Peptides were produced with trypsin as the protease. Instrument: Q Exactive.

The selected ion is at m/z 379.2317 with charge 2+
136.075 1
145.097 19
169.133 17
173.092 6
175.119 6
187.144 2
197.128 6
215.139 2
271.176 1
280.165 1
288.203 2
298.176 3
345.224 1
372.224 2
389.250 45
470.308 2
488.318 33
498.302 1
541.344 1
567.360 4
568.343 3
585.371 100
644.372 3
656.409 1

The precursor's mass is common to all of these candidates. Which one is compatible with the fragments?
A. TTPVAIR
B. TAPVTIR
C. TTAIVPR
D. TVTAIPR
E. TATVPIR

B
Matching b and y ions: 3 for A, 7 for B, 2 for C, 2 for D and 5 for E.

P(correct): 0.99
Fragment annotation: [(175.119, "y1"), (288.203, "y2"), (389.250, "y3"), (488.318, "y4"), (585.371, "y5"), (656.409, "y6"), (173.092, "b2"), (271.176, "y2-NH3"), (372.224, "y3-NH3"), (470.308, "y4-H2O"), (567.360, "y5-H2O"), (568.343, "y5-NH3"), (145.097, "a2"), (169.133, "int PV-CO"), (187.144, "int TI-CO"), (197.128, "int PV"), (215.139, "int TI"), (280.165, "int PVT-H2O"), (298.176, "int PVT")]